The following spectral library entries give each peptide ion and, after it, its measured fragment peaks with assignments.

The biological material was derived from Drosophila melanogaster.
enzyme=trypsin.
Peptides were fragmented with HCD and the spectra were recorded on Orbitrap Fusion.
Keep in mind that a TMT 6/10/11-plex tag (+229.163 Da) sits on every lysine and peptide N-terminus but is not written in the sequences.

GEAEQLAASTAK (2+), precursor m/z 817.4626
188.1596 6
230.1700 83 tag ion
259.1964 5 a1
287.1914 14 b1
376.2754 52 y1
388.2390 22 a2
416.2340 51 b2
447.3126 33 y2
459.2762 14 a3
487.2711 30 b3
548.3605 26 y3
588.3190 23 a4
616.3139 68 b4
633.3405 13
635.3925 48 y4
706.4297 49 y5
716.3777 25 a5
744.3726 100 b5
777.4670 61 y6
795.4487 6
808.4568 17 p-H2O++
829.4617 18 a6
857.4568 67 b6
890.5510 29 y7
900.4969 5 a7
928.4941 60 b7
999.5310 38 b8
1001.5831 6 y8-NH3
1018.6097 17 y8
1068.5527 6 b9-H2O
1086.5630 15 b9
1147.6522 9 y9
1169.6000 9 b10-H2O
1187.6111 6 b10
1218.6896 10 y10
1258.6483 6 b11
1404.7542 7
1475.7908 14
1476.7909 25
1478.7979 25
Confidence: 0.99